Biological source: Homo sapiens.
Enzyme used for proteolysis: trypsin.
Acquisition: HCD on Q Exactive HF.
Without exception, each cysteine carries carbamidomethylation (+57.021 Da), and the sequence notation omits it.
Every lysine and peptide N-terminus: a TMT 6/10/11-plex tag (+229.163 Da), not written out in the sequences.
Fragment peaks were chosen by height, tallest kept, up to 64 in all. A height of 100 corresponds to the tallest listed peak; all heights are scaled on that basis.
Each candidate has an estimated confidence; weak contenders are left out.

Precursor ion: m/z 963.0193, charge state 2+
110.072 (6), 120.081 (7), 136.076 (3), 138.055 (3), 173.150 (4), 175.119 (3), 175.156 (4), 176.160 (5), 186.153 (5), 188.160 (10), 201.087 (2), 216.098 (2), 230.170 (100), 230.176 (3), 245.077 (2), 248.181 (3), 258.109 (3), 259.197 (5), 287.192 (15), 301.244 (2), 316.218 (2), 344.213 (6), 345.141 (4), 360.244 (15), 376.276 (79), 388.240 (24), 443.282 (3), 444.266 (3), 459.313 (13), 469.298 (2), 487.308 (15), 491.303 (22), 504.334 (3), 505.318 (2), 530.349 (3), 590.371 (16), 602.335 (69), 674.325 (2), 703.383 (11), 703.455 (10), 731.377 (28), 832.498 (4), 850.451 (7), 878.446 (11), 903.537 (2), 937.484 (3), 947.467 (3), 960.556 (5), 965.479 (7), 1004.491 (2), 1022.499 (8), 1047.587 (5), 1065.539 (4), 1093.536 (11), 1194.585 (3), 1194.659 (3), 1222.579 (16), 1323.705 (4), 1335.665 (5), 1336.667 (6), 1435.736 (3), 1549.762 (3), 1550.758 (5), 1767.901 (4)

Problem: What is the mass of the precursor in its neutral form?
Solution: 1924.024 Da. Working: subtract the proton mass 1.00728 from the m/z, then multiply by 2.

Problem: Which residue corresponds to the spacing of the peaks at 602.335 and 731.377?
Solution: The spacing comes out at 129.042. That corresponds to glutamate (E), residue mass 129.043.

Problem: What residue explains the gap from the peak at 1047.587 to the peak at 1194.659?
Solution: Difference 147.072, in line with phenylalanine (F) (residue mass 147.068).

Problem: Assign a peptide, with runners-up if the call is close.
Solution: GTVDEFSGAEIVDK (near certain, 99%)

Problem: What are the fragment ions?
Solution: tag ion 230.170, y(1) 376.276, b(4) 602.335, b(5) 731.377, b(2) 388.240, y(2) 491.303, y(3) 590.371, b(10) 1222.579, a(2) 360.244, b(3) 487.308, b(1) 287.192, a(3) 459.313, a(5) 703.383, b(9) 1093.536, b(6) 878.446, y(4) 703.455, b(8) 1022.499, a(6) 850.451, b(7) 965.479, immonium F 120.081, b(11) iso1 1336.667, y(7) 960.556, y(8) 1047.587, b(13) iso1 1550.758, b(11) 1335.665, a(1) 259.197, y(10) 1323.705, y(5) 832.498, a(9) 1065.539, internal SGAE 345.141, y(9) 1194.659, b(7)-H2O 947.467, b(13) 1549.762, a(7) 937.484, a(10) 1194.585, internal GAE 258.109, internal DE 245.077, b(8)-H2O 1004.491, y(6) 903.537, internal AE 201.087, b(3)-H2O 469.298, internal SGA 216.098

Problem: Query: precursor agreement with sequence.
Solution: Error in ppm: +2.4 (calculated m/z 963.0170).

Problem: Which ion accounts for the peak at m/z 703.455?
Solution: m/z 703.455 = y(4); the last 4 residues (IVDK), charge 1+.

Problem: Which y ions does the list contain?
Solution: y1, y2, y3, y4, y5, y6, y7, y8, y9 and y10.